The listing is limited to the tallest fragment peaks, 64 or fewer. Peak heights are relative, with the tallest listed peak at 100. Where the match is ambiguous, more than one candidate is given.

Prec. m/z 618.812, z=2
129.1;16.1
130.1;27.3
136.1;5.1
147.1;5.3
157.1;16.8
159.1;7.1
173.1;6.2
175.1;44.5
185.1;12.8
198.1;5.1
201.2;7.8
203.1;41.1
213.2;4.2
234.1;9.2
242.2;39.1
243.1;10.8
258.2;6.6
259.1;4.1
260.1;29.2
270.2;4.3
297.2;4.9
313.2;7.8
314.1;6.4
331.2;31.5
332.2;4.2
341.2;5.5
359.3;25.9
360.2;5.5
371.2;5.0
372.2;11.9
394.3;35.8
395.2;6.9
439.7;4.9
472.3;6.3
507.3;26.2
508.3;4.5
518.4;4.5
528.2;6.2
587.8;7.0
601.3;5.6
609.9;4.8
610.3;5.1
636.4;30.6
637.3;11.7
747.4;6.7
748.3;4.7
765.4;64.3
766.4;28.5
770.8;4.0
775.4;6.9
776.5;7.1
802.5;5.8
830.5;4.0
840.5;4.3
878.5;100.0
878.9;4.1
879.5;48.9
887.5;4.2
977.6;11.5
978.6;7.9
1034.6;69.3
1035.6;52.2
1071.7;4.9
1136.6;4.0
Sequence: TTGVIEEIC(cam)SK - 99%
Monoisotopic mass: 1235.6068 Da
Backbone bonds with an ion: 9 of 10
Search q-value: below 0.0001
Observed mass: 1235.609 Da
Stretches of unproven order: none
Annotation: y1-H2O = 129.1, y1-NH3 = 130.1, y1 = 147.1, a2 = 175.1, b2-H2O = 185.1, b2 = 203.1, y2 = 234.1, b3-H2O = 242.2, b3 = 260.1, a4 = 331.2, b4-H2O = 341.2, b4 = 359.3, b4 isotope = 360.2, y3 = 394.3, y3 isotope = 395.2, b5 = 472.3, y4 = 507.3, y4 isotope = 508.3, b6 = 601.3, parent-H2O^2+ = 609.9, y5 = 636.4, y5 isotope = 637.3, y6-H2O = 747.4, y6 = 765.4, y6 isotope = 766.4, y7 = 878.5, y8 = 977.6, y8 isotope = 978.6, y9 = 1034.6, y9 isotope = 1035.6

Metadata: Source species: Nitrosopumilus maritimus SCM1. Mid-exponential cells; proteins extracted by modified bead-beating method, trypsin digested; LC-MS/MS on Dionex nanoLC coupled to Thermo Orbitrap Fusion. The sample: strain: SCM1; material: whole cells; medium: trace metal clean medium with 1 mM ammonia. Proteolysis was carried out with trypsin. Recorded on Orbitrap Fusion. Fragment tolerance: 0.5 m/z.